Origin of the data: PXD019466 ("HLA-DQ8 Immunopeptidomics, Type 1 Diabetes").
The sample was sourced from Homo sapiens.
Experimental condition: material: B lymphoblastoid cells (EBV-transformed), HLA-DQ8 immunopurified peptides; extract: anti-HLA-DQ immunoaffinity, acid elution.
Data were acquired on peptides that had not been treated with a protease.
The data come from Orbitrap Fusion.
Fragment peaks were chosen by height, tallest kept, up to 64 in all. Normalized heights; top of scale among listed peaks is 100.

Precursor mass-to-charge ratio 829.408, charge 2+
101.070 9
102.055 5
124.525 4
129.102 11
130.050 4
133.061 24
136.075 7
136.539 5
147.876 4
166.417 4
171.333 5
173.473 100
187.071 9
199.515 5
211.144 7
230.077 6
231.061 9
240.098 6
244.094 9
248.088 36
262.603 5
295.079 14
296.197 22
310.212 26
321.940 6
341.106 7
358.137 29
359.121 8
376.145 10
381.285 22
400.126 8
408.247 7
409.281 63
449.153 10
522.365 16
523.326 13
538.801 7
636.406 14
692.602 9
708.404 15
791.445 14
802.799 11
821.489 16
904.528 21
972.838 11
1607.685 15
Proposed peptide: LPVVINGGATSSGEQDN, 0.99
Modified residues: none; Calculated monoisotopic mass: 1656.7955 Da; Share of listed intensity explained: 56%; Backbone bonds with an ion: 9 of 16; From protein: Solute carrier family 23 member 2 (SLC23A2, Q9UGH3); Protein positions: 35-51; Precursor neutral mass: 1656.801 Da; Order taken from the database: L1-P2, G7-A9, T10-E14
Labelled peaks: 133.06: y1, 248.09: y2, 376.15: y3, 211.14: b2, 310.21: b3, 409.28: b4, 522.37: b5, 636.41: b6, 821.49: b9, 230.08: y2-H2O, 231.06: y2-NH3, 358.14: y3-H2O, 359.12: y3-NH3, 904.53: b10-H2O, 381.29: a4, 187.07: GE internal, 244.09: QD internal, 296.20: PVV internal, 523.33: PVVIN internal, 101.07: imm. Q, 102.06: imm. E